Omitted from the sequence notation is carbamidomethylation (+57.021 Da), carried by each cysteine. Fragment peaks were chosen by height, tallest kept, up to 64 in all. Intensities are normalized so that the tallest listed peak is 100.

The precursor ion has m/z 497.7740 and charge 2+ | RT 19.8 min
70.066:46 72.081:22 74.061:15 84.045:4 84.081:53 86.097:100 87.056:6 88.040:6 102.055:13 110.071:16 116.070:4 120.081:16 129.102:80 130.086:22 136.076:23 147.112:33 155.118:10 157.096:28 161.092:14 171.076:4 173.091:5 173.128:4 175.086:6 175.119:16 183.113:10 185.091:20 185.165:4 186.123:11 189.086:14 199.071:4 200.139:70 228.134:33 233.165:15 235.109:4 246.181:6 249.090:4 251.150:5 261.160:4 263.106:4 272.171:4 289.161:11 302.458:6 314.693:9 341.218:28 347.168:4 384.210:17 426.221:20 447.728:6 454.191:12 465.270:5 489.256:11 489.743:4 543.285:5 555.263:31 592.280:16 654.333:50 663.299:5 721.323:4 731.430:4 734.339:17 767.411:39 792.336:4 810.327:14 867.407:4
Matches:
1. NLLVEHGGR, probability 99%
Molecular formula: C42H71N15O13 | Monoisotopic mass: 993.5356 Da | Error: -2.1 ppm | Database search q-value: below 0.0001 | Source protein: Trehalose-6-phosphate synthase (100120006, A0A7M7IZH9) | Precursor neutral mass: 993.533 Da | Order taken from the database: N1-L2
Peak identities:
70.066 46 n/a
72.081 22 immonium V
74.061 15 n/a
84.045 4 immonium E-H2O
84.081 53 n/a
86.097 100 immonium L/I
87.056 6 a1
88.040 6 n/a
102.055 13 immonium E
110.071 16 immonium H
116.070 4 n/a
120.081 16 n/a
129.102 80 n/a
130.086 22 n/a
136.076 23 n/a
147.112 33 n/a
155.118 10 n/a
157.096 28 n/a
161.092 14 n/a
171.076 4 n/a
173.091 5 n/a
173.128 4 n/a
175.086 6 n/a
175.119 16 y1
183.113 10 n/a
185.091 20 n/a
185.165 4 n/a
186.123 11 n/a
189.086 14 n/a
199.071 4 n/a
200.139 70 a2
228.134 33 b2
233.165 15 n/a
235.109 4 n/a
246.181 6 n/a
249.090 4 n/a
251.150 5 n/a
261.160 4 n/a
263.106 4 n/a
272.171 4 n/a
289.161 11 y3
302.458 6 n/a
314.693 9 n/a
341.218 28 b3
347.168 4 n/a
384.210 17 y7++
426.221 20 y4
447.728 6 n/a
454.191 12 n/a
465.270 5 n/a
489.256 11 parent-NH3++
489.743 4 n/a
543.285 5 n/a
555.263 31 y5
592.280 16 n/a
654.333 50 y6
663.299 5 n/a
721.323 4 n/a
731.430 4 n/a
734.339 17 n/a
767.411 39 y7
792.336 4 n/a
810.327 14 n/a
867.407 4 n/a

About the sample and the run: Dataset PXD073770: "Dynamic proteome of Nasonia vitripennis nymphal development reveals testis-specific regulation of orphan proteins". Source species: Nasonia vitripennis. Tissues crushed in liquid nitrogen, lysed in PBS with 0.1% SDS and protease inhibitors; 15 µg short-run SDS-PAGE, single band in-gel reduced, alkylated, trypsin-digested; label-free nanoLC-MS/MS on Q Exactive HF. The proteins had been digested by trypsin. Run on Q Exactive HF.